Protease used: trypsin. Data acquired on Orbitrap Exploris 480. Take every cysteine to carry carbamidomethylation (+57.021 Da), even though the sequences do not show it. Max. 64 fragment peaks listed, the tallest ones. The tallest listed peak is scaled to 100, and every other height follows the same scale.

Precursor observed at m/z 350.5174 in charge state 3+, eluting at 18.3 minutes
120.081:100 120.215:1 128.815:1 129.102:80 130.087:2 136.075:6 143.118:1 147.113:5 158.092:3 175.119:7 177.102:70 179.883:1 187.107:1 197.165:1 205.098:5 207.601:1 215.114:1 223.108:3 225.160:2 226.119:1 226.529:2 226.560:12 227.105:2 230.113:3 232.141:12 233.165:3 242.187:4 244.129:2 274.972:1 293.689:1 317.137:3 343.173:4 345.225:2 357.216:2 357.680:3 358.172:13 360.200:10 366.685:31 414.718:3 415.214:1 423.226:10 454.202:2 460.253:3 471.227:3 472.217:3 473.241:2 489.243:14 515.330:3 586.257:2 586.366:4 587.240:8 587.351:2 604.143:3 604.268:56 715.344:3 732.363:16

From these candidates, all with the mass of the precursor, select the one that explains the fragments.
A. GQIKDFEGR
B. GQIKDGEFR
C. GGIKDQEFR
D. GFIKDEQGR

Chosen: D (GFIKDEQGR). The counts of b and y ions that match are 2 for A, 2 for B, 2 for C and 9 for D.

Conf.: very strong, 99%
Interpreted peaks: [(175.119, "y1"), (232.141, "y2"), (360.200, "y3"), (489.243, "y4"), (604.268, "y5"), (732.363, "y6"), (366.685, "y6^2"), (423.226, "y7^2"), (205.098, "b2"), (158.092, "y1-17"), (215.114, "y2-17"), (343.173, "y3-17"), (471.227, "y4-18"), (472.217, "y4-17"), (586.257, "y5-18"), (587.240, "y5-17"), (715.344, "y6-17"), (357.680, "y6-18^2"), (358.172, "y6-17^2"), (414.718, "y7-17^2"), (177.102, "a2"), (242.187, "internal IK"), (244.129, "internal KD"), (357.216, "internal IKD"), (120.081, "Imm-F")]